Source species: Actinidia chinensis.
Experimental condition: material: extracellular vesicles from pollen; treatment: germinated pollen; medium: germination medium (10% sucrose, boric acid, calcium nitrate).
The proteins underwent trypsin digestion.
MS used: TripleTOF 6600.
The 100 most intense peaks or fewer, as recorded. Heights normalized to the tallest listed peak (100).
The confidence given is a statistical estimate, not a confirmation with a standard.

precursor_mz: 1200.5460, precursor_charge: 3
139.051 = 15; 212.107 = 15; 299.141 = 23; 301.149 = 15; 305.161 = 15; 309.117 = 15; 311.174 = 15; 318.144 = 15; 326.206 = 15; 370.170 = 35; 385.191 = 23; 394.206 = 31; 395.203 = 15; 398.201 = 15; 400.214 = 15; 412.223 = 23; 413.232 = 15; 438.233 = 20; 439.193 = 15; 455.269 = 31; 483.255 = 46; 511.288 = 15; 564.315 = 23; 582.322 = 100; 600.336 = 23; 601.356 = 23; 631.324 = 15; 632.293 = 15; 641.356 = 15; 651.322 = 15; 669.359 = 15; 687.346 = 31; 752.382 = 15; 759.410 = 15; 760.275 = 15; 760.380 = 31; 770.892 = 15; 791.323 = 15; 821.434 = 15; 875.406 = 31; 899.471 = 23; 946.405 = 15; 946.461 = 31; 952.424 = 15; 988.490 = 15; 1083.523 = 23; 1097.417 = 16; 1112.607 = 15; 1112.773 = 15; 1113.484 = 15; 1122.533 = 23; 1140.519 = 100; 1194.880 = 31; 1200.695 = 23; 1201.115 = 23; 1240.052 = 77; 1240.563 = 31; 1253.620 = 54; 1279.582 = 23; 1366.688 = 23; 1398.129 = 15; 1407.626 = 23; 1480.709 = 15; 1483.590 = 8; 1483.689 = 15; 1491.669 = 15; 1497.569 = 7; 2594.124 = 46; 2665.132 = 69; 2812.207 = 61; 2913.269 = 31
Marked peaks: 760.380 [y6], 875.406 [y7 +D], 946.461 [y8 +A], 1083.523 [y9 +H], 1140.519 [y10 +G], 1253.620 [y11 +L], 1366.688 [y12 +L], 770.892 [y14 2+ +SS], 1240.052 [y22 2+], 2594.124 [y23 +D], 2665.132 [y24 +A], 2812.207 [y25 +F], 2913.269 [y26 +T], 301.149 [b4], 600.336 [b7 +SLV], 1122.533 [y10-H2O], 1398.129 [y25-NH3 2+], 1491.669 [y27-H2O 2+], 370.170 [b5-H2O], 483.255 [b6-H2O], 582.322 [b7-H2O], 669.359 [b8-H2O], 988.490 [b11-H2O], 1194.880 [precursor-NH3 3+], 1240.563 [y22 2+ isotope]
Best match: ATGASLVSTFADMEGEETFDSSLLGHADEVVEER (probable)
Modifications: none; Chemical formula: C152H235N39O60S; Theoretical neutral mass: 3598.6257 Da; Organism: Actinidia chinensis; Stretches of unproven order: A1-A4, S5-V7, M13-D20, E29-R34